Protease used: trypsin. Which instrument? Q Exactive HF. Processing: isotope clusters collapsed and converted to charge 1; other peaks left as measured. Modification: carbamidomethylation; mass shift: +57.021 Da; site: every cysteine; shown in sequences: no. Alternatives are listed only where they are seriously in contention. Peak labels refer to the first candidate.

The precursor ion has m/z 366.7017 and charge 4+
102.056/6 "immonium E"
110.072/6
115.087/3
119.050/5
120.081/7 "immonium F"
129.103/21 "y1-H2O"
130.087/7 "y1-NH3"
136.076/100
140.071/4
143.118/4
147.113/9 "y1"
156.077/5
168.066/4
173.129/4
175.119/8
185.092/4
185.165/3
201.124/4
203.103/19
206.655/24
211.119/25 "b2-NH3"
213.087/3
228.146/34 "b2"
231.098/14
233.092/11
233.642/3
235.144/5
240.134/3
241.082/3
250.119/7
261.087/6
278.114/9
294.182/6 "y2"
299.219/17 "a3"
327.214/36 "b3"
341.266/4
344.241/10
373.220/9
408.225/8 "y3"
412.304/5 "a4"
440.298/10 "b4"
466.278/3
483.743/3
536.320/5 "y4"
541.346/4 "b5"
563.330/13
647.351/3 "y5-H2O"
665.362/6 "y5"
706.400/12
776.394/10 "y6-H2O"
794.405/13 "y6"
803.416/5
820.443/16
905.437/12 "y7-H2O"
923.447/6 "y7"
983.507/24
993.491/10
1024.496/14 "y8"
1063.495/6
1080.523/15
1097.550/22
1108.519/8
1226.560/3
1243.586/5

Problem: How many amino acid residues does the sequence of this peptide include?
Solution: Number of residues: 12.

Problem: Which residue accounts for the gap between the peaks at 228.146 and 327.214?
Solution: Measured gap 99.068 versus residue mass 99.068: a match to valine (V).

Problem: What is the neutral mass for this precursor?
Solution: 1462.778 Da, calculated as (m/z − 1.00728) × 4.

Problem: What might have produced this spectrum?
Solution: ARVITEEEKNFK (near certain, 99%)